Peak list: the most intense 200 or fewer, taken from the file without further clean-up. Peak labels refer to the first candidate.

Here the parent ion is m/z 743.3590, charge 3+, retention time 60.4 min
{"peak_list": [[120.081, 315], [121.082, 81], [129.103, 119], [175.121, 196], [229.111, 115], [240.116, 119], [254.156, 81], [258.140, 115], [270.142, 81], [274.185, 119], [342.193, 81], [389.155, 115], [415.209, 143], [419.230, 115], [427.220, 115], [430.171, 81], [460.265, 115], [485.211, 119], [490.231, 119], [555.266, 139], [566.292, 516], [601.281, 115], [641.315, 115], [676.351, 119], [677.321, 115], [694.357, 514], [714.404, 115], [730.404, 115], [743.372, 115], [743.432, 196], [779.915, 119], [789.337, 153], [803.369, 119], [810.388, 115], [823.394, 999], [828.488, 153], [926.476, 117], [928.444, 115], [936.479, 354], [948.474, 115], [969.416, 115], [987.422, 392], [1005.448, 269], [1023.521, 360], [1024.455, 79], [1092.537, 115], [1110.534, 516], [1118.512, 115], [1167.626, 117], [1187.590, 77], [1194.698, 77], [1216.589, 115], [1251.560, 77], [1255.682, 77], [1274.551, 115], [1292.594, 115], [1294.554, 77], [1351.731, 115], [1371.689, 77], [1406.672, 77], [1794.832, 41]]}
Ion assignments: {"175.121": "y1 +R", "566.292": "y4 +YVE", "694.357": "y5 +Q", "823.394": "y6 +E", "936.479": "y7 +L", "1023.521": "y8 +S", "1110.534": "y9 +S", "601.281": "b5", "1005.448": "b9", "1118.512": "b10 +L", "1292.594": "b12 +SS", "676.351": "y5-H2O", "677.321": "y5-NH3", "1092.537": "y9-H2O", "987.422": "b9-H2O", "1274.551": "b12-H2O", "120.081": "imm. F"}
Ranking:
#1 FQTSHSDTTLSSLEQYVER (90%)
Explained intensity: 52%
Bond coverage: 9 of 18
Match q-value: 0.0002
Neutral mass: 2227.055 Da

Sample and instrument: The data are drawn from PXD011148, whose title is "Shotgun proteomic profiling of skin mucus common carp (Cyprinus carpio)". Organism(s): Cyprinus carpio. The sample: material: skin mucus; treatment: Ichthyophthirius multifiliis exposure by cohabitation; time: 1 day post-exposure; group: exposed 1 day. Digestion protease: trypsin. Instrument for these spectra: TripleTOF 5600.